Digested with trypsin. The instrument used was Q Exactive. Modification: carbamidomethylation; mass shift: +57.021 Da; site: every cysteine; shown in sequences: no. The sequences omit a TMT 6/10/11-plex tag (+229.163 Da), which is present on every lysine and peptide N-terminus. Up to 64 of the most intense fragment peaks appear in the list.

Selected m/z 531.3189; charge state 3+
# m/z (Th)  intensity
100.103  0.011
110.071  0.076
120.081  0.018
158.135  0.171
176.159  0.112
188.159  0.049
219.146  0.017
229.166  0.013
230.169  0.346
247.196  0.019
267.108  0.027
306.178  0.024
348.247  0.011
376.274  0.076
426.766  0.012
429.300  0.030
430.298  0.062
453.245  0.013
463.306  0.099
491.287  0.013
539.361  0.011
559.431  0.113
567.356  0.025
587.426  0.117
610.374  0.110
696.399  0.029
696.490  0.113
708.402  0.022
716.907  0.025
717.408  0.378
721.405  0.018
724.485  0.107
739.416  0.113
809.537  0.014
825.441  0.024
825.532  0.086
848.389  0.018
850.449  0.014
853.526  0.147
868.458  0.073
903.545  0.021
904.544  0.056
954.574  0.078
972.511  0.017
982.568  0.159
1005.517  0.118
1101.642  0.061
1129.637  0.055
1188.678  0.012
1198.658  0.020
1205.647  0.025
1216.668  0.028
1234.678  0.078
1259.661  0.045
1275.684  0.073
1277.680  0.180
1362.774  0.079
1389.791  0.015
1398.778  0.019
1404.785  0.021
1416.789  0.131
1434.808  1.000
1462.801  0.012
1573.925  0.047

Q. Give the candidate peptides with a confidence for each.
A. KHEEFSK (high)

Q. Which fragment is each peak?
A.
110.071: H immonium
120.081: F immonium
230.169: tag ion
376.274: y1
463.306: y2
559.431: a1
587.426: b1
610.374: y3
696.490: a2
721.405: y4-H2O
724.485: b2
739.416: y4
825.532: a3
850.449: y5-H2O
853.526: b3
868.458: y5
954.574: a4
982.568: b4
1005.517: y6
1101.642: a5
1129.637: b5
1188.678: a6
1198.658: b6-H2O
1216.668: b6